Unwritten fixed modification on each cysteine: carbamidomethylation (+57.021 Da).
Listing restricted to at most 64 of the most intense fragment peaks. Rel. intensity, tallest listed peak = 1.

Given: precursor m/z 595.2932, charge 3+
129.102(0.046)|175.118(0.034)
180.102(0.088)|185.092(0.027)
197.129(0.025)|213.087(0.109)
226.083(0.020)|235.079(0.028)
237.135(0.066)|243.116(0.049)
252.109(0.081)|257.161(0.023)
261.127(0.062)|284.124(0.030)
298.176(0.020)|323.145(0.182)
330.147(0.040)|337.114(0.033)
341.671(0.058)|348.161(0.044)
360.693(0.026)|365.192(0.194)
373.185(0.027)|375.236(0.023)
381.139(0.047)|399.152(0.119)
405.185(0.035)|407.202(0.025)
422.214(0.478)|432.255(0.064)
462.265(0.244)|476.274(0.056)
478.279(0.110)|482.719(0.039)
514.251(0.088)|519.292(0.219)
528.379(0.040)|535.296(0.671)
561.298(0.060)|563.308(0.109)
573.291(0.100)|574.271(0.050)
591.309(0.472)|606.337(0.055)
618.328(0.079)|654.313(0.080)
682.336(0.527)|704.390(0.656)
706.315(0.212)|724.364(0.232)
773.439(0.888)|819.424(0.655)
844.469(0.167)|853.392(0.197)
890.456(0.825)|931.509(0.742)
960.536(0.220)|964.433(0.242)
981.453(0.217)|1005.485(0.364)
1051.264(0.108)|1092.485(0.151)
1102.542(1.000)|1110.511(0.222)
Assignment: NHAVIM(+15.99)PDADIESTVR (99%)
Theoretical neutral mass: 1782.8570 Da
Mass error: +0.4 ppm
Cleavages seen: 13 of 15
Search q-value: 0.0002
From protein: methylmalonate-semialdehyde dehydrogenase (CoA acylating) (PPAR00522_LOCUS416, A0A7S0UIT6)
Location: 297-312
Precursor neutral mass: 1782.858 Da
Order not fixed by the main ion series: N1-H2, T14-V15
Explained peaks:
129.102(0.046) [?]|175.118(0.034) [y1]
180.102(0.088) [?]|185.092(0.027) [int. PD-CO]
197.129(0.025) [?]|213.087(0.109) [int. PD]
226.083(0.020) [?]|235.079(0.028) [b2-NH3]
237.135(0.066) [?]|243.116(0.049) [?]
252.109(0.081) [b2]|257.161(0.023) [y2-NH3]
261.127(0.062) [int. IM(+15.99)]|284.124(0.030) [int. PDA]
298.176(0.020) [?]|323.145(0.182) [b3]
330.147(0.040) [?]|337.114(0.033) [?]
341.671(0.058) [b6²⁺]|348.161(0.044) [?]
360.693(0.026) [?]|365.192(0.194) [?]
373.185(0.027) [?]|375.236(0.023) [y3]
381.139(0.047) [?]|399.152(0.119) [int. PDAD]
405.185(0.035) [b4-NH3]|407.202(0.025) [?]
422.214(0.478) [b4]|432.255(0.064) [?]
462.265(0.244) [y4]|476.274(0.056) [?]
478.279(0.110) [?]|482.719(0.039) [?]
514.251(0.088) [?]|519.292(0.219) [?]
528.379(0.040) [?]|535.296(0.671) [b5]
561.298(0.060) [?]|563.308(0.109) [?]
573.291(0.100) [?]|574.271(0.050) [?]
591.309(0.472) [y5]|606.337(0.055) [?]
618.328(0.079) [?]|654.313(0.080) [?]
682.336(0.527) [b6]|704.390(0.656) [y6]
706.315(0.212) [?]|724.364(0.232) [?]
773.439(0.888) [?]|819.424(0.655) [y7]
844.469(0.167) [?]|853.392(0.197) [?]
890.456(0.825) [y8]|931.509(0.742) [?]
960.536(0.220) [?]|964.433(0.242) [?]
981.453(0.217) [?]|1005.485(0.364) [y9]
1051.264(0.108) [?]|1092.485(0.151) [?]
1102.542(1.000) [y10]|1110.511(0.222) [?]
Probable co-eluting peptide: VHQIQNQLAETEQEYEREK [z=4] - 237.135 b2; 365.192 b3; 432.255 y3; 478.279 b4; 561.298 y4; 606.337 b5; 724.364 y5; 1110.511 y8

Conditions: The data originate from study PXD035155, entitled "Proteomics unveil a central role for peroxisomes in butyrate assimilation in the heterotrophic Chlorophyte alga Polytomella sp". Derived from Polytomella sp. SAG 198.80. The sample: strain: SAG 198.80; material: cells; medium: HBP medium with butyrate (1 gC/L); time: exponential growth phase. Proteolytic enzyme: trypsin. What were the spectra measured on? Q Exactive HF.